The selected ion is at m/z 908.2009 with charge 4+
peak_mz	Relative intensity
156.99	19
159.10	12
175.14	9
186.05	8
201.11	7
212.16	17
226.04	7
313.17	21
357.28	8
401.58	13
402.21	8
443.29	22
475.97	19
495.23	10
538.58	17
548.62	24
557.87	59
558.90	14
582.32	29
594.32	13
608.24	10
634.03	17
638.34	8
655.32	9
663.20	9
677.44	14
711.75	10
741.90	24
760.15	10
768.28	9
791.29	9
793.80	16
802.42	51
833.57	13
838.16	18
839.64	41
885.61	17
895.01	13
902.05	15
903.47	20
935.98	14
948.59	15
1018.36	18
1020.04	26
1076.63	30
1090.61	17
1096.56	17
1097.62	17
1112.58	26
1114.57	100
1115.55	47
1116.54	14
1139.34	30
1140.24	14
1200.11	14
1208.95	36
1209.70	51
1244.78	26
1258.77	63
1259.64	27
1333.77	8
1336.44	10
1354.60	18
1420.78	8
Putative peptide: EIHDVAGDGDSLGSPGPTRSPSLGNVPNTPASTISAR (prob. 90%)
Modified residues: none
Explained intensity: 48%
Protein: Centrosomal protein of 170 kDa protein B (Cep170b, Q80U49)
Position in protein: 1328-1364
Measured neutral mass: 3628.774 Da
Labelled peaks: y1-H2O at 156.99, y1 at 175.14, b2-NH3 at 226.04, b4 at 495.23, b11++ at 548.62, y11++ at 557.87, b5 at 594.32, b13++ at 634.03, b14++ at 677.44, y8 at 802.42, b26+++ at 839.64, y9 at 903.47, y22++ at 1090.61, b11 or y11-H2O at 1096.56, y11-NH3 at 1097.62, y11 at 1114.57, y11 M+1 at 1115.55, y23++ at 1139.34, b25-H2O++ at 1200.11, b25++ at 1208.95, b26++ at 1258.77

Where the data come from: This sample is of Mus musculus origin. The study seeks binding partners of the synaptic protein CTNND2 (delta-catenin) in developing synapses. Synaptic membrane fractions from postnatal day 15 mouse brains were immunoprecipitated with an anti-CTNND2 antibody or control rabbit IgG, and the bound proteins were identified by LC-MS/MS. Cleavage enzyme: trypsin. Data were collected with HCD fragmentation on Orbitrap Fusion. Fragment tolerance: 0.5 m/z.